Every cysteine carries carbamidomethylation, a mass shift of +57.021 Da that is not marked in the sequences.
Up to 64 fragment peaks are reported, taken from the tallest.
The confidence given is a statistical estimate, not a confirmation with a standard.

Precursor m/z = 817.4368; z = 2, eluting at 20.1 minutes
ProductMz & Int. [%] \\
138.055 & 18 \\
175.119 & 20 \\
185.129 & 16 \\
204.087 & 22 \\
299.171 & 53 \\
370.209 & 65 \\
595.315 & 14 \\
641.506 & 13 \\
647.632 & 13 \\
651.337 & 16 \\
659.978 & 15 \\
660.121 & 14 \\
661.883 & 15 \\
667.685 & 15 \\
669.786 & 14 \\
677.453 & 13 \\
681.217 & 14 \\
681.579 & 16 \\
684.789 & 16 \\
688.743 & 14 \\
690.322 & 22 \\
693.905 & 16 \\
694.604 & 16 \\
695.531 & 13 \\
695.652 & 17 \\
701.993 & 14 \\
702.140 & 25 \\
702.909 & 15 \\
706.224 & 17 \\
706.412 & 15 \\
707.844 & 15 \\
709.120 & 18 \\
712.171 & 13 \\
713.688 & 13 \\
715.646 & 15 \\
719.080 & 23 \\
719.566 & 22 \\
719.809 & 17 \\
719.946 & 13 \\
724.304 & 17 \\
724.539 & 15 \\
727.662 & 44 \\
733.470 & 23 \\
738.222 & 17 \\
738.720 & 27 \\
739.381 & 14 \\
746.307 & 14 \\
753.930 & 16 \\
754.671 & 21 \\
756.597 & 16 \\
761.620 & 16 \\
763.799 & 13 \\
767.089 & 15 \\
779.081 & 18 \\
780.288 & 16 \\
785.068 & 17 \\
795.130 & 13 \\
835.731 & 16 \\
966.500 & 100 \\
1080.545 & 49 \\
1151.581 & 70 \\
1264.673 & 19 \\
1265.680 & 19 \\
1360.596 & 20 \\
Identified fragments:
m/z 175.119: y1
m/z 185.129: b2
m/z 299.171: b3
m/z 370.209: b4
m/z 966.500: y8
m/z 1080.545: y9
m/z 1151.581: y10
m/z 1264.673: y11
m/z 1265.680: y11 iso1
Leading candidate: AINALANPTTNSYKR [near certain]
Modified residues: none; Precursor mass error: +0.4 ppm; Share of listed intensity explained: 31%; Cleavages seen: 7 of 14; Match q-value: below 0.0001; Measured neutral mass: 1632.859 Da; Order taken from the database: A1-I2, P8-K14

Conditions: The digesting enzyme was trypsin. Fragmentation by HCD; spectra measured on Q Exactive HF.